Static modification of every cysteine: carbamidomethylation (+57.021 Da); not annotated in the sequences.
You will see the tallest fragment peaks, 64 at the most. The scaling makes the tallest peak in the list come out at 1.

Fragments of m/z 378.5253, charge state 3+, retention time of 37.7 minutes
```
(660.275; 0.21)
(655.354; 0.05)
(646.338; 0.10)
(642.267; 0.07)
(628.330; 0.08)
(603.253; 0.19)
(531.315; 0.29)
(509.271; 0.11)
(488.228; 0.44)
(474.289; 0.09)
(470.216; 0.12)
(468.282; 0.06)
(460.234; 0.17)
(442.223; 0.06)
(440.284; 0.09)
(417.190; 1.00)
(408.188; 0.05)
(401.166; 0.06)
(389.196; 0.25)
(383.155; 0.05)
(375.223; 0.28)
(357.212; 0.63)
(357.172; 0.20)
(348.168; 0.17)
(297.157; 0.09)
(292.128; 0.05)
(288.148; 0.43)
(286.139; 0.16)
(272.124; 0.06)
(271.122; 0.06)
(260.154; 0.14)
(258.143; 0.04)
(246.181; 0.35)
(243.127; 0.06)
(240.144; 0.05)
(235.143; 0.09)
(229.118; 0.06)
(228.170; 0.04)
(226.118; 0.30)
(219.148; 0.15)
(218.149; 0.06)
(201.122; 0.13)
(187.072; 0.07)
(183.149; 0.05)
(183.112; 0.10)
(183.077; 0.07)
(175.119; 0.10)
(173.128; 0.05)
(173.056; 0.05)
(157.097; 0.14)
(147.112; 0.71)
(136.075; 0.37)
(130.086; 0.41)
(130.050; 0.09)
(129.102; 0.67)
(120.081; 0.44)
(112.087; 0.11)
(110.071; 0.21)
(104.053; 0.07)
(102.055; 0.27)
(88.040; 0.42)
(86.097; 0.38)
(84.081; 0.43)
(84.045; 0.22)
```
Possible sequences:
- RMEADGVEVK, confident, 99%
Calculated monoisotopic mass: 1132.5547 Da | Precursor mass error: -0.5 ppm | Matched intensity: 72% | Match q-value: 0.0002 | Source protein: Protein Red (Ik, Q9Z1M8) | Location: 544-553
Peak annotations:
147.112 → y(1)
246.181 → y(2)
375.223 → y(3)
474.289 → y(4)
531.315 → y(5)
646.338 → y(6)
288.148 → b(2)
417.190 → b(3)
488.228 → b(4)
603.253 → b(5)
660.275 → b(6)
129.102 → y(1)-18
130.086 → y(1)-17
228.170 → y(2)-18
357.212 → y(3)-18
628.330 → y(6)-18
271.122 → b(2)-17
470.216 → b(4)-18
642.267 → b(6)-18
260.154 → a(2)
389.196 → a(3)
460.234 → a(4)
157.097 → internal GV
173.056 → internal DG
187.072 → internal AD
201.122 → internal VE-28
229.118 → internal VE
272.124 → internal DGV
286.139 → internal GVE
401.166 → internal DGVE
84.045 → imm(E-18)
84.081 → imm(K-17)
88.040 → imm(D)
102.055 → imm(E)
104.053 → imm(M)
112.087 → imm(R-17)

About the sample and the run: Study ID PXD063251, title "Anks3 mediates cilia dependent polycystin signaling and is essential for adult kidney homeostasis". The sample derives from Mus musculus. The study asks how Anks3 mediates cilia-dependent polycystin signaling in the kidney. Anks3 was immunoprecipitated from primary kidney cell cultures of an inducible Pkd1 conditional mouse line, with (Pkd1 knockout) or without (wild type) in vitro doxycycline induction, three mice each. The Anks3 interactors and phosphorylation changes were compared by label-free proteomics. Anti-Anks3 immunoprecipitation with Protein G magnetic beads; SDS-PAGE, 75 kDa band excised, in-gel reduction, alkylation and trypsin digestion; nanoACQUITY C18 nanoLC, Orbitrap HCD MS/MS, label-free quantitation, triplicate injections. The sample: strain: Pkd1 flox/flox; Pax8rtTA; TetOCre; material: primary kidney cell culture; extract: anti-Anks3 immunoprecipitate, 75 kDa gel band. Cleaved with trypsin. Instrument: Q Exactive Plus.